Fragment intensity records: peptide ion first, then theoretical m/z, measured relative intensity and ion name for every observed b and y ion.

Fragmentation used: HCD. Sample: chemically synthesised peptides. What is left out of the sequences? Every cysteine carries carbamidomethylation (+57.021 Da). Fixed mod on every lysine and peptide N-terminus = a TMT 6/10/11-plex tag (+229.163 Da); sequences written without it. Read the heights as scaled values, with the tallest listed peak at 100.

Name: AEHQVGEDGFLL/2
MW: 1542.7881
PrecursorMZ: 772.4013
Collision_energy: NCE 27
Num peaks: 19
245.186 6 y2
426.232 3 b6²⁺
430.250 2 b2
490.754 9 b7²⁺
548.267 20 b8²⁺
567.309 6 b3
576.778 66 b9²⁺
650.312 100 b10²⁺
693.345 4 y6
695.367 9 b4
706.854 54 b11²⁺
750.367 2 y7
794.436 11 b5
849.435 1 y8
851.457 2 b6
980.500 3 b7
1095.527 2 b8
1152.548 2 b9
1299.617 3 b10

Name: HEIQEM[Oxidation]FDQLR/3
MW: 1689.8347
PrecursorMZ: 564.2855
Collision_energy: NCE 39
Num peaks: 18
175.119 17 y1
184.118 4 b1²⁺
248.639 17 b2²⁺
288.203 6 y2
305.182 10 b3²⁺
367.229 50 b1
369.211 18 b4²⁺
416.262 36 y3
433.732 10 b5²⁺
496.272 100 b2
531.289 24 y4
609.356 40 b3
678.357 30 y5
737.414 10 b4
825.392 4 y6
866.457 4 b5
954.435 3 y7
1082.494 1 y8

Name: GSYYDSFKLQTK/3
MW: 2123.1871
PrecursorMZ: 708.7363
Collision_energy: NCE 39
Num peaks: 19
287.192 25 b1
374.224 35 b2
376.276 44 y1
477.323 35 y2
537.287 36 b3
538.366 4 y5²⁺
605.382 31 y3
611.900 3 y6²⁺
655.416 17 y7²⁺
700.350 18 b4
703.871 16 b8²⁺
712.929 2 y8²⁺
718.466 25 y4
760.414 5 b9²⁺
794.461 2 y9²⁺
815.377 100 b5
824.443 5 b10²⁺
902.409 27 b6
1049.478 17 b7

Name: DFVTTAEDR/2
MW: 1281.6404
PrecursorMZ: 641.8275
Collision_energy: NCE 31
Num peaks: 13
175.119 100 y1
290.146 38 y2
345.197 47 b1
490.226 4 y4
492.266 18 b2
591.334 27 b3
692.321 12 y6
791.389 11 y7
793.429 19 b5
864.466 20 b6
938.458 45 y8
993.509 33 b7
1108.536 80 b8

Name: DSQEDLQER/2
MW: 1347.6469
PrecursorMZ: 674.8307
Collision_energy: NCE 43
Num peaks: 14
175.119 64 y1
304.162 9 y2
345.197 34 b1
432.229 21 b2
545.304 76 y4
560.288 24 b3
660.331 11 y5
689.330 17 b4
789.374 6 y6
804.357 100 b5
917.432 16 y7
1004.464 32 y8
1045.500 7 b7
1174.542 6 b8

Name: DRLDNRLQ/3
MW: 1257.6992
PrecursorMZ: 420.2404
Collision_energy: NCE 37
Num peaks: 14
147.076 28 y1
251.153 36 b2²⁺
260.160 13 y2
345.197 27 b1
365.208 100 b4²⁺
416.262 6 y3
422.230 28 b5²⁺
457.762 13 y7²⁺
500.280 6 b6²⁺
530.305 54 y4
556.822 6 b7²⁺
645.331 25 y5
758.416 9 y6
843.452 10 b5